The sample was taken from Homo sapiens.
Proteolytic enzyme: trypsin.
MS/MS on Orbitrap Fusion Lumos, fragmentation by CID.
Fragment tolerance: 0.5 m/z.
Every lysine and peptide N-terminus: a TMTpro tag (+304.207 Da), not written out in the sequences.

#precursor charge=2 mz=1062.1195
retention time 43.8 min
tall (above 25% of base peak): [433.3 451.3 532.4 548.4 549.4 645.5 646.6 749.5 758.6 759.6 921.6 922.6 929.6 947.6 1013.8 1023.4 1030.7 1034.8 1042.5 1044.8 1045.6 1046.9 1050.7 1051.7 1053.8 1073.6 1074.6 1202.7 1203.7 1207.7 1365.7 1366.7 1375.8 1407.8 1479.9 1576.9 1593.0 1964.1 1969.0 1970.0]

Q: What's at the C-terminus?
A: K, that is, lysine.

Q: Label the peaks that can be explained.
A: 451.3 (y1+), 548.4 (y2+), 749.5 (y4+), 1073.6 (y7+), 1202.7 (y8+), 1365.7 (y9+), 433.3 (b1+), 532.4 (b2+), 645.5 (b3+), 758.6 (b4+), 921.6 (b5+), 1050.7 (b6+), 549.4 (y2+ M+1), 646.6 (b3+ M+1), 759.6 (b4+ M+1), 1203.7 (y8+ M+1)

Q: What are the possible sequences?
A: QVLLYEPQVNSPK (confident)

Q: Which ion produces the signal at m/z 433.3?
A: Peak m/z 433.3 -> b1+: the first residue (Q), charge 1+.

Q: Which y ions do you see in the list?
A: y1, y2, y4, y7, y8 and y9.

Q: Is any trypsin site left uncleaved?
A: It has none.

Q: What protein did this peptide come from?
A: Cullin-5 (CUL5, Q93034), residues 646 to 658.